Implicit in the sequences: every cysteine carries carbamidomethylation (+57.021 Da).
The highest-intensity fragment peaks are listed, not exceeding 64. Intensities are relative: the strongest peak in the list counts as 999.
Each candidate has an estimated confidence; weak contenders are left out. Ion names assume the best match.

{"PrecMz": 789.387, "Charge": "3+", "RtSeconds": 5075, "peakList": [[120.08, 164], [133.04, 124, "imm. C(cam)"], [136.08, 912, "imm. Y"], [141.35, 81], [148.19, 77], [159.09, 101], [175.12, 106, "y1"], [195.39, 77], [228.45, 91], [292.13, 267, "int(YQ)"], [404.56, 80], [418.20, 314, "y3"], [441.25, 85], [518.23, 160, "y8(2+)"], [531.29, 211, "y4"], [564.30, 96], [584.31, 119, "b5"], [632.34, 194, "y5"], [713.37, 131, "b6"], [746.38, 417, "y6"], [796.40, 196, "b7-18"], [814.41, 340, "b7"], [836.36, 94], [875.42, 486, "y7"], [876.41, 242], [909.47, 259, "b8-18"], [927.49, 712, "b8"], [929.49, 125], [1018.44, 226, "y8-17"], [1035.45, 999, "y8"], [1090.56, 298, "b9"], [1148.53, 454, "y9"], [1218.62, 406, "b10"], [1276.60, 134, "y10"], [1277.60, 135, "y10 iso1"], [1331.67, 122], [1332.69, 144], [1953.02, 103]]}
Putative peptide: YHGLLETLYQICENTINER [99%]
Mods: only the fixed ones; Share of listed intensity explained: 82%; Observed mass: 2365.139 Da; Stretches of unproven order: Y1-L5, N17-E18

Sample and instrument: The sample comes from Rattus norvegicus. Experimental condition: material: decellularized polycaprolactone fiber reinforced biotube. Peptides were generated by digestion with trypsin. Data were collected with HCD fragmentation on Orbitrap Fusion.